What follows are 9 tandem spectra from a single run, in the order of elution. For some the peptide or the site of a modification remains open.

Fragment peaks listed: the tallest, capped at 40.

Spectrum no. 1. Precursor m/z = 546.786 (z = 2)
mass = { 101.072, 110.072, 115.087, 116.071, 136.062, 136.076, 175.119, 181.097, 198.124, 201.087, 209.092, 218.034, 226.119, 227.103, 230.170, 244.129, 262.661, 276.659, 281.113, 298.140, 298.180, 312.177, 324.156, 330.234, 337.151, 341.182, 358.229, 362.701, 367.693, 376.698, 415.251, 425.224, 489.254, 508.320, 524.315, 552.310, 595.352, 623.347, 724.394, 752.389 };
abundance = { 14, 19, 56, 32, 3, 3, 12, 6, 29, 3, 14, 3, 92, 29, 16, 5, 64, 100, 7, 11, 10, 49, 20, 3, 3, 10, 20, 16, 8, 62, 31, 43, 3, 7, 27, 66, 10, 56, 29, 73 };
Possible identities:
- [TMT6plex]-QGHAEPQP, 0.99
Fragment assignments: 101.07 -> immonium Q, 110.07 -> immonium H, 116.07 -> y1, 201.09 -> int AE, 226.12 -> y2-H2O, 227.10 -> y2-NH3, 230.17 -> intact tag, 244.13 -> y2, 298.14 -> int AEP, 312.18 -> b4++, 324.16 -> y3-NH3, 330.23 -> a1, 341.18 -> y3, 358.23 -> b1, 367.69 -> b5-H2O++, 376.70 -> b5++, 415.25 -> b2, 425.22 -> b6++, 489.25 -> b7++, 524.32 -> a3, 552.31 -> b3, 595.35 -> a4, 623.35 -> b4, 724.39 -> a5, 752.39 -> b5

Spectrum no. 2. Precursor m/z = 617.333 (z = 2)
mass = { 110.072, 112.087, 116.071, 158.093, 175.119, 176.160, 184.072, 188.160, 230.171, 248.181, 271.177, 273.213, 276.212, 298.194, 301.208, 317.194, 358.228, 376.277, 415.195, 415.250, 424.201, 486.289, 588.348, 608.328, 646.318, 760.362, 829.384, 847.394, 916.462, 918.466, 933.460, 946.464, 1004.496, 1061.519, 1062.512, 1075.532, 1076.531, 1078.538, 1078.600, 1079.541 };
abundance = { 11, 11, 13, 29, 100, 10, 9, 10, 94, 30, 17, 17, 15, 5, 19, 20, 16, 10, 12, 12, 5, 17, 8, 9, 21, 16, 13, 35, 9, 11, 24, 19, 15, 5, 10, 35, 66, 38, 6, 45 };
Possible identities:
- [TMT6plex]-ANAC[Carbamidomethyl]NSVIR, 0.99
Fragment assignments: 112.09 -> immonium R-NH3, 158.09 -> y1-NH3, 175.12 -> y1, 230.17 -> intact tag, 271.18 -> y2-NH3, 273.21 -> a1, 301.21 -> b1, 415.25 -> b2, 486.29 -> b3, 588.35 -> y5, 608.33 -> precursor-H2O++, 646.32 -> b4, 760.36 -> b5, 829.38 -> b6-H2O, 847.39 -> b6, 918.47 -> a7, 933.46 -> y8, 946.46 -> b7

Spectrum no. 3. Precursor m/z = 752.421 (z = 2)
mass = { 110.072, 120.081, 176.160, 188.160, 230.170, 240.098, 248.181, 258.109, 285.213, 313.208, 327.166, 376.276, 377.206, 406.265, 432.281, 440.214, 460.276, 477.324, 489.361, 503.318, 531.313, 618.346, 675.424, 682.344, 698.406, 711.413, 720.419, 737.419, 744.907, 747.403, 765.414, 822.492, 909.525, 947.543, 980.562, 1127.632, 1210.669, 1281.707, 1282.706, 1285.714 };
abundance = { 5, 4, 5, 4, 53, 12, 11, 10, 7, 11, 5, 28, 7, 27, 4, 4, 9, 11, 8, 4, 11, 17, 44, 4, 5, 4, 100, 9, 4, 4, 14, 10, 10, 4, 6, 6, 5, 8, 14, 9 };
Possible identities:
- [TMT6plex]-M[Oxidation]FASWLFK[TMT6plex], 0.90
Fragment assignments: 120.08 -> immonium F, 376.28 -> y1, 377.21 -> b1, 682.34 -> b4, 720.42 -> precursor-CH4SO++, 822.49 -> y4, 909.53 -> y5, 980.56 -> y6, 1127.63 -> y7

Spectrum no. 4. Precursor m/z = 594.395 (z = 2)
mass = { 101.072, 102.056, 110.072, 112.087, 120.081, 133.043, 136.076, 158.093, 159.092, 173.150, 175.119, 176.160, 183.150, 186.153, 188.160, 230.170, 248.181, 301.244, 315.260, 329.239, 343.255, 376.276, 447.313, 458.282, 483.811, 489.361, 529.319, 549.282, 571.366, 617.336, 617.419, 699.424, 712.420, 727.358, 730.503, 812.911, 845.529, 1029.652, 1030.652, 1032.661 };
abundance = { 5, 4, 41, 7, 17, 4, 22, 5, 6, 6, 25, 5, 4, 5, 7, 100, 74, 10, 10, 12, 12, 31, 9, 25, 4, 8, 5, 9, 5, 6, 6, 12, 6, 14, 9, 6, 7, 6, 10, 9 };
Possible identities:
- [TMT6plex]-DLLGALK[TMT6plex], 0.30
- [TMT6plex]-DILGALK[TMT6plex], 0.30
- [TMT6plex]-LLDGALK[TMT6plex], 0.15
- [TMT6plex]-LDLGALK[TMT6plex], 0.10
Fragment assignments under the best match: 230.17 -> intact tag, 376.28 -> y1, 458.28 -> b2, 489.36 -> y2, 571.37 -> b3, 617.42 -> y4, 699.42 -> b5, 730.50 -> y5

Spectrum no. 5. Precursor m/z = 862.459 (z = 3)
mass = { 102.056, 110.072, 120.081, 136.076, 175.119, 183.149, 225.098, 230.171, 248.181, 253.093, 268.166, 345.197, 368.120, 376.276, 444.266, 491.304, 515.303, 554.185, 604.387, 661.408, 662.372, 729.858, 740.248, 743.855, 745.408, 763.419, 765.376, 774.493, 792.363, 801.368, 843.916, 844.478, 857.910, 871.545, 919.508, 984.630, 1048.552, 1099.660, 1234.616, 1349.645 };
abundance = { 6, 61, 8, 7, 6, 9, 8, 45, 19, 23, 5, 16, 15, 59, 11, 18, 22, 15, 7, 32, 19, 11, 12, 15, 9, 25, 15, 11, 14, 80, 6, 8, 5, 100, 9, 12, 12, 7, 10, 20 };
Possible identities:
- [TMT6plex]-DVAFTVGEGEDHDIPIGIDK[TMT6plex], 0.99
Fragment assignments: 102.06 -> immonium E, 110.07 -> immonium H, 120.08 -> immonium F, 225.10 -> int DH-CO, 230.17 -> intact tag, 253.09 -> int DH, 268.17 -> int PIG, 345.20 -> b1, 368.12 -> int DHD, 376.28 -> y1, 444.27 -> b2, 491.30 -> y2, 515.30 -> b3, 604.39 -> y3, 661.41 -> y4, 662.37 -> b4, 743.86 -> b12++, 745.41 -> b5-H2O, 763.42 -> b5, 774.49 -> y5, 792.36 -> b13-H2O++, 801.37 -> b13++, 844.48 -> b6-H2O, 857.91 -> b14++, 871.55 -> y6, 919.51 -> b7, 984.63 -> y7, 1048.55 -> b8, 1099.66 -> y8, 1234.62 -> b10, 1349.65 -> b11

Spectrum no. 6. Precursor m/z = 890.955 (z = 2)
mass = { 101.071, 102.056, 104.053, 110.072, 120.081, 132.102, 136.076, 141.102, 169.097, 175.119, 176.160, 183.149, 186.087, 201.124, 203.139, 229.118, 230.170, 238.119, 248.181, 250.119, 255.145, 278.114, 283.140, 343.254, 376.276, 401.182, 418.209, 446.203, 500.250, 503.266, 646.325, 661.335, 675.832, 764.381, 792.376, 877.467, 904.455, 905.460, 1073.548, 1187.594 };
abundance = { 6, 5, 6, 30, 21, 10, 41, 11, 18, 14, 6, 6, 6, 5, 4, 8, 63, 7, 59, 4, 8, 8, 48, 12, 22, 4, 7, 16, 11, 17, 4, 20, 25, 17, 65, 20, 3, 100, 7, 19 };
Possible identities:
- [TMT6plex]-TGDTGMLPANYVEAI, 0.99
Fragment assignments: 102.06 -> immonium E, 104.05 -> immonium M, 132.10 -> y1, 136.08 -> immonium Y, 203.14 -> y2, 230.17 -> intact tag, 283.14 -> int PAN, 446.20 -> int PANY, 503.27 -> b3, 661.34 -> b5, 764.38 -> a6, 792.38 -> b6, 877.47 -> a7, 905.46 -> b7, 1073.55 -> b9, 1187.59 -> b10

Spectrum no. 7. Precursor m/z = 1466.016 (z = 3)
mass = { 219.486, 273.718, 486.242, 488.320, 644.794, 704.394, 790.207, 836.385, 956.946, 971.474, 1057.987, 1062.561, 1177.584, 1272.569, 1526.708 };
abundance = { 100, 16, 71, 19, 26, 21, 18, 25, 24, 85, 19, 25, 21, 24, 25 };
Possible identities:
- [TMT6plex]-SRDNGPDGMEPEGVIESNWNEIVDSFDDMNLSESLLR, 0.60
Fragment assignments: 486.24 -> b7++, 488.32 -> y4, 644.79 -> b10++, 704.39 -> y6, 956.95 -> b16++, 971.47 -> b7, 1062.56 -> y9, 1177.58 -> y10, 1526.71 -> y13

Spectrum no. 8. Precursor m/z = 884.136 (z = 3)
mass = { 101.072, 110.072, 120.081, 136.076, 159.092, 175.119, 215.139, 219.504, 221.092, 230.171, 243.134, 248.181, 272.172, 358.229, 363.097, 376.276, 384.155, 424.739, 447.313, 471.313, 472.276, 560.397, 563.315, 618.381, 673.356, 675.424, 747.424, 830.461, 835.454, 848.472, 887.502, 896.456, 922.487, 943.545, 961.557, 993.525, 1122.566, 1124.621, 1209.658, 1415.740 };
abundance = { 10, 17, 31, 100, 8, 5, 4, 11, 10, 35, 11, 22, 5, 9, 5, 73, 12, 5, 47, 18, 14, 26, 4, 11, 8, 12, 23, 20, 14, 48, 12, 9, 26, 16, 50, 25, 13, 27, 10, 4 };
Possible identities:
- [TMT6plex]-QIFETIYYGALEASC[Carbamidomethyl]DLAK[TMT6plex], 0.99
Fragment assignments: 101.07 -> immonium Q, 120.08 -> immonium F, 136.08 -> immonium Y, 215.14 -> int TI, 221.09 -> int YG, 230.17 -> intact tag, 243.13 -> int LE, 358.23 -> b1, 363.10 -> int SC[Carbamidomethyl]D, 376.28 -> y1, 384.16 -> int YYG, 447.31 -> y2, 471.31 -> b2, 560.40 -> y3, 618.38 -> b3, 673.36 -> y11-H2O++, 675.42 -> y4, 747.42 -> b4, 830.46 -> b5-H2O, 835.45 -> y5, 848.47 -> b5, 922.49 -> y6, 943.55 -> b6-H2O, 961.56 -> b6, 993.53 -> y7, 1122.57 -> y8, 1124.62 -> b7, 1415.74 -> b10

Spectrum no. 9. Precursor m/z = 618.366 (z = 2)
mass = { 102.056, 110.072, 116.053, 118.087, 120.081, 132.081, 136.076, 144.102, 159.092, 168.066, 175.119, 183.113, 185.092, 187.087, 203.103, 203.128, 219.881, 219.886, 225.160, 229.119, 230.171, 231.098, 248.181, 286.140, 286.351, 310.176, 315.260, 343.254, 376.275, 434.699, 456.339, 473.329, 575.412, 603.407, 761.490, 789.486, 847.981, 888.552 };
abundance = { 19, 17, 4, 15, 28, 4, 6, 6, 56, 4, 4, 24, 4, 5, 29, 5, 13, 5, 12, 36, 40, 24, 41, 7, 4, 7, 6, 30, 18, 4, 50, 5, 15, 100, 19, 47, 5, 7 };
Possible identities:
- [TMT6plex]-LLFWVTEV, 0.99
Fragment assignments: 102.06 -> immonium E, 118.09 -> y1, 120.08 -> immonium F, 159.09 -> immonium W, 203.10 -> int TE-CO, 229.12 -> y2-H2O, 230.17 -> intact tag, 231.10 -> int TE, 315.26 -> a1, 343.25 -> b1, 456.34 -> b2, 575.41 -> a3, 603.41 -> b3, 761.49 -> a4, 789.49 -> b4, 888.55 -> b5

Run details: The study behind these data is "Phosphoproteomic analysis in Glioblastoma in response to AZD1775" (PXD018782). Sample species: Homo sapiens. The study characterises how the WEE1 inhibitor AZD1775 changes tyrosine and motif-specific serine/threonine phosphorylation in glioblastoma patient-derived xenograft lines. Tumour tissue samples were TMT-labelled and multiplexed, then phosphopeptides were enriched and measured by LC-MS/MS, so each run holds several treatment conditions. Protein digestion was performed with trypsin. The spectra were recorded with HCD fragmentation.